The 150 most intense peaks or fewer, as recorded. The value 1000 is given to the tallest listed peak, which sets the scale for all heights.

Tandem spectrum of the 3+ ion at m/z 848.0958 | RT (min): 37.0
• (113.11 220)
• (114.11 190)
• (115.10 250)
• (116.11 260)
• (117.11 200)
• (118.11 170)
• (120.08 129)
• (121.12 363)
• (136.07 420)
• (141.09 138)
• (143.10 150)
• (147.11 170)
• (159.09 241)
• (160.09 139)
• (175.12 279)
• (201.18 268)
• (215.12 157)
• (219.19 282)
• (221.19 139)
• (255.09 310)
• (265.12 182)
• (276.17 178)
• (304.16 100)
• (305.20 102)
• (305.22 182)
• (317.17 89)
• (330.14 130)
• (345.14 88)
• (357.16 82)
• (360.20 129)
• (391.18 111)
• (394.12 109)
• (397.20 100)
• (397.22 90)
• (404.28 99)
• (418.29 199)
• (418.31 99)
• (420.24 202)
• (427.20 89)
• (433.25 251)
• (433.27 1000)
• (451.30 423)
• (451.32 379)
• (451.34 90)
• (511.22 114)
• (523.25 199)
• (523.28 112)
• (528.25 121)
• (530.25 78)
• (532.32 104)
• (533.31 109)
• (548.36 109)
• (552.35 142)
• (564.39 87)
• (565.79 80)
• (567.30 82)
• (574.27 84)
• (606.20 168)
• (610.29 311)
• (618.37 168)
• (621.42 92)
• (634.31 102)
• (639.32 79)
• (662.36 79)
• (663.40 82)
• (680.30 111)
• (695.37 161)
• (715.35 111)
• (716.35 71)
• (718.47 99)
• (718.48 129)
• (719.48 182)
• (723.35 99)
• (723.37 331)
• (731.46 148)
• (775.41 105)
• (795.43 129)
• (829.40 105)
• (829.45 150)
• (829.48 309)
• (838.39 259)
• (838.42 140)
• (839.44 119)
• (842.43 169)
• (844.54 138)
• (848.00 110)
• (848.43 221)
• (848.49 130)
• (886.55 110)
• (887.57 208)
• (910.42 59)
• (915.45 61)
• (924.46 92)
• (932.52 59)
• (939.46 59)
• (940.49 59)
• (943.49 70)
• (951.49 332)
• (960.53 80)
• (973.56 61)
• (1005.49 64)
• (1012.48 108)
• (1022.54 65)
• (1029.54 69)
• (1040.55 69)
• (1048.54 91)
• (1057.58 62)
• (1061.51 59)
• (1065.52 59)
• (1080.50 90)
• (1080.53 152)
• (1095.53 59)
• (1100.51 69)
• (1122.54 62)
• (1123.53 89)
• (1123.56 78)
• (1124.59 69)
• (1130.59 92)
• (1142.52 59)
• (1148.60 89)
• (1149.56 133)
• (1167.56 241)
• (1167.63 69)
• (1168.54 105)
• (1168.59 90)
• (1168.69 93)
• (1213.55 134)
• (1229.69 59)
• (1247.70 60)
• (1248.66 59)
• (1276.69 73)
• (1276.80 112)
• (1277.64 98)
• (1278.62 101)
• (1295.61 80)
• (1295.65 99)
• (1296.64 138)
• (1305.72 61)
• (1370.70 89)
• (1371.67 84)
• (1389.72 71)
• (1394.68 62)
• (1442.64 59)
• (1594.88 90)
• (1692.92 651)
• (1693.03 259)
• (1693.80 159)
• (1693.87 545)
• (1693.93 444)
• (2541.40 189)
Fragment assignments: 175.12: y1 +R; 360.20: y3 +GQ; 610.29: y5 +SY; 723.37: y6 +L; 838.42: y7 +D; 951.49: y8 +L; 1080.53: y9 +E; 1167.56: y10 +S; 1295.61: y11 +Q; 1394.68: y12 +V; 433.27: b1 +[iTRAQ8plex]-Q; 829.48: b5; 960.53: b6 +M; 1148.60: b8 +ST; 1149.56: y10-H2O; 1278.62: y11-NH3; 639.32: y11-H2O++; 943.49: b6-NH3; 1029.54: b7-H2O; 1130.59: b8-H2O; 842.43: p-NH3+++; 528.25: internal PGLEM; 136.07: immonium Y; 113.11: reporter ion; 114.11: reporter ion; 115.10: reporter ion; 116.11: reporter ion; 117.11: reporter ion; 118.11: reporter ion; 121.12: reporter ion
Possible identities:
  [iTRAQ8plex]-QPGLEMSTVQSELDLSYGQR (0.99)
Chemical formula: C101[13C]7H176N29[15N]O38S | Calculated mass: 2541.2688 Da | Precursor mass error: -1.3 ppm | Share of listed intensity explained: 29% | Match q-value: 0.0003

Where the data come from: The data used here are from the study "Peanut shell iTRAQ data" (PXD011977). The sample was obtained from Arachis hypogaea. Experimental condition: run type: fraction series; material: shell; extract: high-pH reversed-phase peptide fraction; itraq channels: mixed treatment conditions. Enzyme: trypsin. The instrument in this experiment was TripleTOF 5600.